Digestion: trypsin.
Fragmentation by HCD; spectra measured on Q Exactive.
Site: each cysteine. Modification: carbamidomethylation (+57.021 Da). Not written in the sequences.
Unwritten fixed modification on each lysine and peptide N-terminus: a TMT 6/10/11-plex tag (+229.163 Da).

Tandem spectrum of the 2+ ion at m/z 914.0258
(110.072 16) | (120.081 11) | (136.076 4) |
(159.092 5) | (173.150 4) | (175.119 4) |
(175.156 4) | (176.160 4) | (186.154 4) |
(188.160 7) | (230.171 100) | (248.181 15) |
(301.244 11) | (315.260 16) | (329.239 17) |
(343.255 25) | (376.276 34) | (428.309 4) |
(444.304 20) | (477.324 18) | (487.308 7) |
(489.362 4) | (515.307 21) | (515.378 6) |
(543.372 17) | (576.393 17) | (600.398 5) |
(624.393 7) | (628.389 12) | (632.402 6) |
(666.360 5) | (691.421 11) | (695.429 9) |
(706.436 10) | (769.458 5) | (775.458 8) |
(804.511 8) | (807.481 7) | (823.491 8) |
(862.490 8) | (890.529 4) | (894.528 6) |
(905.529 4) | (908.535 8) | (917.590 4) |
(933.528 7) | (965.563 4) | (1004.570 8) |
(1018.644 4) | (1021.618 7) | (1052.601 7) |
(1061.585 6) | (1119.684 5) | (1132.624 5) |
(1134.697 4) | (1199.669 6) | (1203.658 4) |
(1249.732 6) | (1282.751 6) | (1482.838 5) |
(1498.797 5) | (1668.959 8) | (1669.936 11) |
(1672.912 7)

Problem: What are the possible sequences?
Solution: VGEIFSAAGAAFTK
Estimated confidence: near certain, 99%
Alternatives: none

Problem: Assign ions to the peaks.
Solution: 120.08 is imm(F), 230.17 is cleaved tag, 301.24 is a1, 329.24 is b1, 376.28 is y1, 477.32 is y2, 487.31 is a3, 515.31 is b3, 600.40 is a4, 624.39 is y3, 628.39 is b4, 695.43 is y4, 775.46 is b5, 823.49 is y6, 862.49 is b6, 894.53 is y7, 905.53 is a7, 933.53 is b7, 965.56 is y8, 1004.57 is b8, 1052.60 is y9, 1061.59 is b9, 1132.62 is b10, 1199.67 is y10, 1203.66 is b11, 1498.80 is y13
Apparently also in the isolation window: LTVYTTLIDVTK, charge 2, m/z 913.06; its peaks: 444.30 is b2, 543.37 is b3, 576.39 is y3, 691.42 is y4, 706.44 is b4, 804.51 is y5, 807.48 is b5, 908.54 is b6, 917.59 is y6, 1018.64 is y7, 1021.62 is b7, 1119.68 is y8, 1134.70 is b8, 1249.73 is b9, 1282.75 is y9